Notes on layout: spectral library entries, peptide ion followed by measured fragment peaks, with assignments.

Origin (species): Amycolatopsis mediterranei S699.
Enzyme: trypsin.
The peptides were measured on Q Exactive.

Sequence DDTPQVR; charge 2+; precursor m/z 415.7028
70.066 19 immonium P
72.081 13 immonium V
74.061 42 immonium T
84.045 16 immonium Q-NH3
84.081 6
86.096 6
88.040 19 a1
101.071 6 immonium Q
115.086 3
128.107 1
129.102 6
130.086 2
136.075 2
143.118 5
143.398 2
153.102 2
154.085 2
159.076 2
171.112 2
173.128 49
175.119 28 y1
181.096 2
181.773 1
185.055 25
201.123 12
203.066 28 a2
209.007 2
217.081 2
226.118 7
231.061 45 b2
241.640 2 y4-NH3++
242.142 2
250.152 20 y4++
250.654 38
250.682 2
268.091 2
274.186 8 y2
286.102 9
291.672 5 y5-H2O++
292.172 11
300.676 4 y5++
301.177 7
304.114 2 a3
326.684 2
332.106 2 b3
349.686 2
385.219 2 y3-NH3
386.219 4
389.215 9
398.193 2
402.244 11 y3
403.247 11
407.201 2
482.276 2
483.273 6
499.297 64 y4
500.300 100
504.241 9
557.320 5
583.325 2
600.344 6 y5
601.347 19
615.266 5
633.282 29
Chance of being right: 99%

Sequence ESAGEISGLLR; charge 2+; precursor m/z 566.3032
84.045 10 immonium E-H2O
86.097 65 immonium L/I
101.071 6 int. AG-CO
102.055 13 a1
110.071 3
120.080 12
126.055 3
129.066 4 int. AG
129.102 10
131.081 3 int. SA-CO
135.080 3
136.075 6
143.117 4
147.113 4
157.133 6
159.076 5 int. SA
171.076 4
175.118 22 y1
181.061 4
187.071 34 int. GE
187.143 4
189.087 14 a2
197.128 3
199.071 17 b2-H2O
199.179 26
201.123 3 int. IS
205.097 4
209.425 4
209.445 6
210.024 10
217.081 5 b2
224.102 13
227.174 15
230.112 3
252.097 4
258.107 19 int. AGE
267.120 5
270.109 17 b3-H2O
271.177 4 y2-NH3
276.134 6
288.201 4 y2
321.130 13
322.132 15
327.129 14 b4-H2O
345.136 5 b4
355.233 5
456.171 13 b5-H2O
458.310 27 y4
545.338 100 y5
599.354 5
605.319 4
658.423 75 y6
665.323 22
698.412 4
785.447 11
786.434 3
787.461 18 y7
835.419 15
844.487 48 y8
906.467 37
915.523 29 y9
916.512 5
1019.551 3
Chance of being right: 99%

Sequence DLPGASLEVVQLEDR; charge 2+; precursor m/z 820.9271
175.119 17 y1
178.052 17
201.122 12 a2
208.975 47
226.118 18 int. PGA
295.138 14
303.691 14
313.150 14 int. PGAS
555.278 12
660.324 18 y5
706.872 100 y13++
759.394 49 y6
858.449 16 y7
955.459 12
987.497 47 y8
1100.586 35 y9
1187.611 37 y10
1315.677 17 y12
Chance of being right: 99%

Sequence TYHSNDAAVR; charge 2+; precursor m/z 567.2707
110.071 100 immonium H
136.075 4 immonium Y
175.119 19 y1
225.098 7 int. HS
237.123 43 a2
301.132 8
384.165 6 b3-H2O
402.177 30 b3
416.260 27 y4
426.210 38 y8-H2O++
435.214 95 y8++
645.329 22 y6
729.612 6
732.363 100 y7
869.415 35 y8
Chance of being right: 99%